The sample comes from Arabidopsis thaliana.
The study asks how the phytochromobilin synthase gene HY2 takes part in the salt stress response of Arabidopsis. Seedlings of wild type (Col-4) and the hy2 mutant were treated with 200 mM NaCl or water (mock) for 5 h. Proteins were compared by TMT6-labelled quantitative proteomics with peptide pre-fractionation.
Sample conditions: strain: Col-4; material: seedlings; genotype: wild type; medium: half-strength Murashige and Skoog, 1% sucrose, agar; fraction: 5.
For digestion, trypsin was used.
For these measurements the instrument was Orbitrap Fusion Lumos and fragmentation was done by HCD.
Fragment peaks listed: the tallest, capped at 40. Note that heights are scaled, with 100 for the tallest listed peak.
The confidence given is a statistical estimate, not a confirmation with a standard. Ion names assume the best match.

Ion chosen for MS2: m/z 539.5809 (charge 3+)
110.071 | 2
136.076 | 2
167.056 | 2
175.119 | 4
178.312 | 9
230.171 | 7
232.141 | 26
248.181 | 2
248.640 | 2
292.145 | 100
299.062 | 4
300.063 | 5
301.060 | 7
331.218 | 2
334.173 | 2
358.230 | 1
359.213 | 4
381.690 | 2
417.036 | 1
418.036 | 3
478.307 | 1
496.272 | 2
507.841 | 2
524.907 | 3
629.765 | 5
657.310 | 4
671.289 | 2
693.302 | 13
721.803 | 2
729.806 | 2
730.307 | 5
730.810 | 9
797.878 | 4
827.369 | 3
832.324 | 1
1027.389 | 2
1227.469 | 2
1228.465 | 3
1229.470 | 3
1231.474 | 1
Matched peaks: none made
Peptide call: unidentified
Neutral mass: 1615.721 Da